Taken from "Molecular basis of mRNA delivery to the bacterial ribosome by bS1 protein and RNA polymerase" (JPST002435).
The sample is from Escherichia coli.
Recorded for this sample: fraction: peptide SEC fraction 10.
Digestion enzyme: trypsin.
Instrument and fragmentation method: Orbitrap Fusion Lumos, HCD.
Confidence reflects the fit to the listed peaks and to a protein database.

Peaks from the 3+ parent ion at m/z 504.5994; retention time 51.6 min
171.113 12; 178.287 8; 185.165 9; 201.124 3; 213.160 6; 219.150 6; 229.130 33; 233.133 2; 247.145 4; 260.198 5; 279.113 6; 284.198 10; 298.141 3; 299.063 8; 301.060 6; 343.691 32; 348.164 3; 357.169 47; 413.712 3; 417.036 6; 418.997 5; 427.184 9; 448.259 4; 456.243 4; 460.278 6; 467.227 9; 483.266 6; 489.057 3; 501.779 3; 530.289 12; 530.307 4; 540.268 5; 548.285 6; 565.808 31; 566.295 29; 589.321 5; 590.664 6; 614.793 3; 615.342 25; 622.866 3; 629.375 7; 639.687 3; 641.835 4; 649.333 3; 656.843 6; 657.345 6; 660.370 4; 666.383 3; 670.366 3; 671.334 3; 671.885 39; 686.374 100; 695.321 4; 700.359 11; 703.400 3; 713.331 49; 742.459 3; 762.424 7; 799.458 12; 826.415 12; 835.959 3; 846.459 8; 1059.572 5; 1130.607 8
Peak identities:
m/z 201.124: internal TV
m/z 260.198: y2
m/z 298.141: internal PEA
m/z 343.691: y6++
m/z 348.164: b6-H2O++
m/z 357.169: b6++
m/z 413.712: b7++
m/z 427.184: internal PEAE
m/z 460.278: y4
m/z 467.227: b4
m/z 483.266: precursor-CH4SO+++
m/z 540.268: internal PEAEI
m/z 548.285: b5-H2O
m/z 566.295: b5
m/z 589.321: y5
m/z 649.333: b6-CH4SO
m/z 686.374: y6
m/z 695.321: b6-H2O
m/z 713.331: b6
m/z 799.458: y7
m/z 826.415: b7
Leading candidate: HTVEVM(+15.99)IPEAEIK, 0.99
PTMs: oxidation on M6; Molecular formula: C66H110N16O22S; Error: +4.1 ppm; Bond coverage: 7 of 12; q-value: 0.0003; Source protein: Hypoxanthine phosphoribosyltransferase (hpt, P0A9M2); Protein's organism: Escherichia coli; Measured neutral mass: 1510.776 Da